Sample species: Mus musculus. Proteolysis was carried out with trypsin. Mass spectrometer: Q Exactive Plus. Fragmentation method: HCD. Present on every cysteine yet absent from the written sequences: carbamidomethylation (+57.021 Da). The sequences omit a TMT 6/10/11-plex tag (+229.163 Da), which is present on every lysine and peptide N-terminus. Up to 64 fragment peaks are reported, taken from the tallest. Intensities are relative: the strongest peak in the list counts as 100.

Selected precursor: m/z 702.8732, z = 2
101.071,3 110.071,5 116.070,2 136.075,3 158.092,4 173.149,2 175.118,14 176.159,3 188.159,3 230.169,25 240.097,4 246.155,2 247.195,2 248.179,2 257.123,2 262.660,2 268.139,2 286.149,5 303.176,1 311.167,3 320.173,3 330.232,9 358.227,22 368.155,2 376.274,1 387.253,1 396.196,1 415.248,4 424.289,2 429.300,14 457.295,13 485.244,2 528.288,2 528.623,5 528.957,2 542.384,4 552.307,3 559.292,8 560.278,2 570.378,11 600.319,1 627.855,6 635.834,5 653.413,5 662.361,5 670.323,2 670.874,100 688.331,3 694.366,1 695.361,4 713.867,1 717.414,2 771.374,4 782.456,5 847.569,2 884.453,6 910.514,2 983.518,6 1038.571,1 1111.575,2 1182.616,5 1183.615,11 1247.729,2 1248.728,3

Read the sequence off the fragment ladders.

Precursor: m/z 702.8732; charge: 2+; neutral mass: 1403.732 Da.

y ladder, read from the C-terminal end, beginning with water plus a proton (19.018):
y1 175.118: +156.100 = R
y2 303.176: +128.058 = Q
y4 559.292: +256.116 = possibly Q + Q
y5 688.331: +129.039 = E
Gap from the last y ion to MH+: 716.41 = residues not identified by this step

Start at 1.007 (a proton) and follow the b series from the N-terminus:
b1 358.227: +357.220 = Q with the terminal +229.16
b2 457.295: +99.068 = V
b3 570.378: +113.083 = L/I
b4 717.414: +147.036 = M(+15.99)

These singly charged ions give only part of the sequence: QVLM[Oxidation]E<gap 256.116>QR. L stands for leucine or isoleucine, which have the same mass.

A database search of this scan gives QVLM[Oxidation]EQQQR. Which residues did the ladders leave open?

256.116 Da is QQ, whose residues add up to 256.117.
The whole peptide comes to 1403.739 Da, against 1403.732 measured.

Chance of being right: 99%
Peak identities:
175.118 y1
303.176 y2
559.292 y4
688.331 y5
358.227 b1
457.295 b2
570.378 b3
717.414 b4
158.092 y1-NH3
286.149 y2-NH3
670.323 y5-H2O
771.374 y6-CH4SO
884.453 y7-CH4SO
983.518 y8-CH4SO
653.413 b4-CH4SO
782.456 b5-CH4SO
910.514 b6-CH4SO
1038.571 b7-CH4SO
330.232 a1
429.300 a2
542.384 a3
670.874 precursor-CH4SO++
694.366 precursor-NH3++
101.071 imm Q
230.169 cleaved tag